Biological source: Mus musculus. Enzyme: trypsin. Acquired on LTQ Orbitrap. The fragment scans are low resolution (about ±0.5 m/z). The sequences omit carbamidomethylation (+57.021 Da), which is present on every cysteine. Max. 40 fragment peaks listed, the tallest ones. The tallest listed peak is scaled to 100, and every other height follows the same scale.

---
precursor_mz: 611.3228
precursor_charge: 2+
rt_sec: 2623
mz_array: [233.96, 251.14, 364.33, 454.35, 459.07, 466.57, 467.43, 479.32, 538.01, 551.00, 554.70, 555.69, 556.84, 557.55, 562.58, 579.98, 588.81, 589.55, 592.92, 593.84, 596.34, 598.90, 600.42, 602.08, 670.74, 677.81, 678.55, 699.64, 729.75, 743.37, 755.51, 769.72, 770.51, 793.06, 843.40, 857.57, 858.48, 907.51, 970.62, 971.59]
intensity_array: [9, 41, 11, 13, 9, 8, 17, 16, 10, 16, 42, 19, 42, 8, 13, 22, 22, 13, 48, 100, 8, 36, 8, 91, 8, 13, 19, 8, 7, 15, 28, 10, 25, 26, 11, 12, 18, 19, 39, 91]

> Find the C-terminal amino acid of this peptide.
Lysine (K).

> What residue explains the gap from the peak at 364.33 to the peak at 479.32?
The spacing comes out at 114.99. That corresponds to aspartate (D), residue mass 115.03.

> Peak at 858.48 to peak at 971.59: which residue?
For a gap of 113.11, the match is leucine or isoleucine (L/I), with residue mass 113.08.

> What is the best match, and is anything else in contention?
LHLDYIGPCK[+6.0201]
Reliability: 99%
Alternatives: n/a

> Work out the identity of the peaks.
b2	251.14
b3	364.33
y4	467.43
b4	479.32
y9++	554.70
precursor-H2O++	602.08
y6	743.37
b6	755.51
y7	858.48
y8	971.59

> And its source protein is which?
SPARC (Sparc, P07214), residues 140 to 149.

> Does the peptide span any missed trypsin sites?
Zero.